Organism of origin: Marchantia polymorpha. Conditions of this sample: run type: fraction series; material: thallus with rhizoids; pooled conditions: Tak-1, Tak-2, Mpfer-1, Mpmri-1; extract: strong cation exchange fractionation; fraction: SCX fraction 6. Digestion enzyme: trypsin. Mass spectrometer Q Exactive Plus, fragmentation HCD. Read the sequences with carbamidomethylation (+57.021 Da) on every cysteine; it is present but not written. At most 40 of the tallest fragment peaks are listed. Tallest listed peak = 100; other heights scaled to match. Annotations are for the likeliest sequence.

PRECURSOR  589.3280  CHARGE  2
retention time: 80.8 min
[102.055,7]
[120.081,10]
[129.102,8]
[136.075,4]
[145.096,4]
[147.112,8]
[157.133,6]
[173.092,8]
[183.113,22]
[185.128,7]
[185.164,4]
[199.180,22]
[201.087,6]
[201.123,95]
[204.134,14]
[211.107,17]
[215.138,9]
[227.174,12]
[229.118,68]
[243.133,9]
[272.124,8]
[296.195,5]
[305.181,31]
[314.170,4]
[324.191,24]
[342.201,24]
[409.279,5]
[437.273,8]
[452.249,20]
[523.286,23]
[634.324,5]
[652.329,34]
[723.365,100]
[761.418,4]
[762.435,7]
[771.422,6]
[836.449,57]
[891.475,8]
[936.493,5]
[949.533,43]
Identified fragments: {"a1+": 102.055, "F immonium": 120.081, "y1-H2O+": 129.102, "y1+": 147.112, "LA-CO internal": 157.133, "AE-CO internal": 173.092, "LA internal": 185.128, "LL-CO internal": 199.180, "AE internal": 201.087, "a2+": 201.123, "y2+": 204.134, "b2-H2O+": 211.107, "LL internal": 227.174, "b2+": 229.118, "AEA internal": 272.124, "y3+": 305.181, "LAE internal": 314.170, "b3-H2O+": 324.191, "b3+": 342.201, "b4-H2O+": 437.273, "y4+": 452.249, "y5+": 523.286, "y6-H2O+": 634.324, "y6+": 652.329, "y7+": 723.365, "y8+": 836.449, "y9+": 949.533}
Candidate: EVLLAEAFTGK (firm, 99%)
Modified residues: none; Calculated monoisotopic mass: 1176.6390 Da; Mass error: +2.0 ppm; Bond coverage: 9 of 10; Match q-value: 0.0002; Taxon: Marchantia polymorpha; Precursor neutral mass: 1176.641 Da; Order taken from the database: E1-V2